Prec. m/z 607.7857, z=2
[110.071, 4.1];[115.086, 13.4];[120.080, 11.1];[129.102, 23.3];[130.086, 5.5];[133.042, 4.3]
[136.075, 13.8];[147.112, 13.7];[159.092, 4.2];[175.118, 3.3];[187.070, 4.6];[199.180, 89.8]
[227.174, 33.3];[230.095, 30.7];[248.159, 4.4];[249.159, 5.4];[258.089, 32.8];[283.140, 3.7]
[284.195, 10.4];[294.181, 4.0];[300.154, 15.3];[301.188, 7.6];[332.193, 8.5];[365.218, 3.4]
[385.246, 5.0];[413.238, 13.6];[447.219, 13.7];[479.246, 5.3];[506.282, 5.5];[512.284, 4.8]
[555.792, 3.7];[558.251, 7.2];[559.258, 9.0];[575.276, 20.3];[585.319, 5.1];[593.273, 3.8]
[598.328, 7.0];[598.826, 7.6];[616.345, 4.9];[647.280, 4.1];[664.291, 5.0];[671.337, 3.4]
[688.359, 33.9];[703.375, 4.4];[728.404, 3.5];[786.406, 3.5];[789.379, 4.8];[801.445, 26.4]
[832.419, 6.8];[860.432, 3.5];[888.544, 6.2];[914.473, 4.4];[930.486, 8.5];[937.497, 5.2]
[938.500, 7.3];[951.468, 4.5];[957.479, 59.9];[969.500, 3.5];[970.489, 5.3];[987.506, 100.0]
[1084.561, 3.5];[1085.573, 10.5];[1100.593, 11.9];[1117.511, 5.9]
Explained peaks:
* 147.112 = y1 +K
* 294.181 = y2 +F
* 365.218 = y3 +A
* 512.284 = y4 +F
* 860.432 = y7 +ANY
* 957.479 = y8 +P
* 479.246 = y8 2+
* 1117.511 = y9 +C[Carbamidomethyl]
* 559.258 = y9 2+
* 258.089 = b2 +PC[Carbamidomethyl]
* 129.102 = y1-H2O
* 130.086 = y1-NH3
* 230.095 = a2
* 283.140 = internal PAN
* 593.273 = internal PANYF
* 120.080 = immonium F
* 133.042 = immonium C(cam)
* 136.075 = immonium Y
Candidates: {"PC[Carbamidomethyl]PANYFAFK": 0.99}
Modifications: carbamidomethylation on C2
Formula: C58H79N13O14S
Monoisotopic mass: 1213.5590 Da
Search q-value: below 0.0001
From protein: Protein FAM3D (FAM3D, Q96BQ1)
Position in protein: 60-69
Organism: Homo sapiens
Precursor neutral mass: 1213.557 Da
Stretches of unproven order: A4-Y6

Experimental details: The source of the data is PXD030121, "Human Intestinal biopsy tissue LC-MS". Species of origin: Homo sapiens. The sample: material: colon biopsy tissue; clinical group: severe ulcerative colitis; treatment: none (no infliximab history). Protein cleavage by trypsin. Spectra were recorded on Orbitrap Exploris 480 using HCD fragmentation.